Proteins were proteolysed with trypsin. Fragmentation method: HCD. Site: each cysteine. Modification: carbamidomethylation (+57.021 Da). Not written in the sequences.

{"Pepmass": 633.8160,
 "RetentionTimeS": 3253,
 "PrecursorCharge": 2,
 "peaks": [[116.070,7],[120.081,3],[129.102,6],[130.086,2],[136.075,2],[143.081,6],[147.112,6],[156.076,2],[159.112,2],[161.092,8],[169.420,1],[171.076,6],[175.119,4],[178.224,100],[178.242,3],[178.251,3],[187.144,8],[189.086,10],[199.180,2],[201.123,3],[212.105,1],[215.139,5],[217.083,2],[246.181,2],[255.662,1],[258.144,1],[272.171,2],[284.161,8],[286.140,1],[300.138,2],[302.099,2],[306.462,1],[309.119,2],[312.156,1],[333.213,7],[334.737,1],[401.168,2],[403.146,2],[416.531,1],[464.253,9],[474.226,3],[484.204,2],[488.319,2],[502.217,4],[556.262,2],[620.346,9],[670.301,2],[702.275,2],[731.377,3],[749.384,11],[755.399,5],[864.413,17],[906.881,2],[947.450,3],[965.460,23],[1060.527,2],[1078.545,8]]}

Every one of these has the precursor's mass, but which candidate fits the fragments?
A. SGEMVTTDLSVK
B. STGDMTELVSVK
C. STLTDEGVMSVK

C, peptide STLTDEGVMSVK. Ion types: b and y; matched: 3 for A, 5 for B and 10 for C.

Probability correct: 99%
Identified fragments: 129.102: y1-H2O, 130.086: y1-NH3, 147.112: y1, 161.092: a2, 171.076: b2-H2O, 187.144: int TL-CO, 189.086: b2, 215.139: int TL, 217.083: int TD, 246.181: y2, 284.161: b3-H2O, 286.140: int EGV, 302.099: int DEG, 333.213: y3, 401.168: int DEGV, 403.146: int TDEG, 464.253: y4, 474.226: y9-H2O²⁺, 620.346: y6, 731.377: y7-H2O, 749.384: y7, 864.413: y8, 947.450: y9-H2O, 965.460: y9, 1060.527: y10-H2O, 1078.545: y10